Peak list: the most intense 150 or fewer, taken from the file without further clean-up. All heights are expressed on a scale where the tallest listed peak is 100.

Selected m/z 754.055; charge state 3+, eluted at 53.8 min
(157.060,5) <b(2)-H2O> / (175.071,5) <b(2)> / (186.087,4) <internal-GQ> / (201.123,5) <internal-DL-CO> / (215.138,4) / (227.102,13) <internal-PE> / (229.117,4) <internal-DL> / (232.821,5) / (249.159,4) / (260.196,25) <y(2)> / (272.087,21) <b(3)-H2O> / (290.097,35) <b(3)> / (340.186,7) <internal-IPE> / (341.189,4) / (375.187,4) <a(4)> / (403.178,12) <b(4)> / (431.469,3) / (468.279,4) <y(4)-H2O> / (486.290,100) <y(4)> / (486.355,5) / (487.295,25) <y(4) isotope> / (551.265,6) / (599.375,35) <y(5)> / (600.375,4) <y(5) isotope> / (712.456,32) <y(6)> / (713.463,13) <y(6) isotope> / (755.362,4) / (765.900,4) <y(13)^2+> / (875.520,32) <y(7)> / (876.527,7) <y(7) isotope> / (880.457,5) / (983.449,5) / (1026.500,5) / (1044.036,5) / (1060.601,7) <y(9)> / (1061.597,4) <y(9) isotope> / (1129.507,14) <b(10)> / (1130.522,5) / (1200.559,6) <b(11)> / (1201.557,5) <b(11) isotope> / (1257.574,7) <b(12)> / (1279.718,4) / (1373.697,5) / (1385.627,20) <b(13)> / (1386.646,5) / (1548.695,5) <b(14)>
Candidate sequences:
1) SSDLVDLHDFAGQYIIPELK | 0.99
Modifications: none; Chemical formula: C103H158N24O33; Backbone bonds with an ion: 12 of 19; Protein match: Exportin-2 (NEZAVI_LOCUS654, A0A9P0E1H7); Protein positions: 452-471; Protein's organism: Nezara viridula

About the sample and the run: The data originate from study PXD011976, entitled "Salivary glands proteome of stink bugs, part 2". The sample under study is from Nezara viridula. Salivary gland proteomes of two phytophagous stink bugs, the invasive brown marmorated stink bug and the native southern green stink bug, were characterised by LC-MS/MS to compare salivary protein functions relevant to plant-insect interactions. This part of the dataset holds the southern green stink bug sample. Salivary glands from four mature females dissected, crushed and sonicated in extraction buffer; reduced, alkylated, cleaned up with a 2D Clean-Up Kit, digested in solution with trypsin; LC-MS/MS on Q Exactive Plus, positive ion mode. Sample details: material: salivary glands; sex and stage: mature female; extract: soluble protein extract, trypsin digest. Cleaved with trypsin. Measured on Q Exactive Plus.